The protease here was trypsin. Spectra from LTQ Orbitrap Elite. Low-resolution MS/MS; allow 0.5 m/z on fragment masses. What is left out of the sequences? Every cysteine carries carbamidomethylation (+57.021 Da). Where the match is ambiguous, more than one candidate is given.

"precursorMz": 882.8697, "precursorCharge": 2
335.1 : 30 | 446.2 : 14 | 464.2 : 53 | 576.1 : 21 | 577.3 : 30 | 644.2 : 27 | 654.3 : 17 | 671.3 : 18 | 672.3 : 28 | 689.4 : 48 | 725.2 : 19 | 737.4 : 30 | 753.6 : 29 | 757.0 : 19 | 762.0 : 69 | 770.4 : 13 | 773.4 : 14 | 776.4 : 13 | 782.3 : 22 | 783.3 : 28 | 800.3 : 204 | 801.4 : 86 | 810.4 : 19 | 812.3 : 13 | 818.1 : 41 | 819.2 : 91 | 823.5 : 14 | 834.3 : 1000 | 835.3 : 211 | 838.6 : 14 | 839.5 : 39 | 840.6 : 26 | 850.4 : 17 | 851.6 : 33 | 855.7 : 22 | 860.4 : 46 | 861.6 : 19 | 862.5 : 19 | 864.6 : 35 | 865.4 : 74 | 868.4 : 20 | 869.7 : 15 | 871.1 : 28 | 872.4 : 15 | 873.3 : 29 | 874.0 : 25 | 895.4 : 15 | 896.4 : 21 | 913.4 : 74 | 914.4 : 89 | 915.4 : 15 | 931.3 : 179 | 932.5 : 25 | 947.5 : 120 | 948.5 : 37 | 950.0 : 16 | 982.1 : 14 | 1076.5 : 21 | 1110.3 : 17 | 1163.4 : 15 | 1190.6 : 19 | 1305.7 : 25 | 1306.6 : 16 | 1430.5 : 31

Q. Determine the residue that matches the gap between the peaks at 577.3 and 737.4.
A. The observed gap, 160.1, agrees with the residue mass of cysteine (C) with carbamidomethylation, 160.0.

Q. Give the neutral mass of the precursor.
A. Evaluating 2 × (m/z − 1.00728) gives 1763.725 Da.

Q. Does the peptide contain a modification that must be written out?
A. No, nothing to report.

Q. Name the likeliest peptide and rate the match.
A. EIGCDNELPCLECR (99%)

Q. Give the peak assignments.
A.
ion	m/z
y2	335.1
y3	464.2
y4	577.3
b6-NH3	672.3
b6	689.4
y5	737.4
y12²⁺	762.0
b7-H2O	800.3
b7-H2O 13C	801.4
y6	834.3
y6 13C	835.3
precursor-H2O²⁺	874.0
b8-H2O	913.4
b8-NH3	914.4
b8-NH3 13C	915.4
b8	931.3
b8 13C	932.5
y7	947.5
y7 13C	948.5
y8	1076.5
y10	1305.7
y10 13C	1306.6
b12	1430.5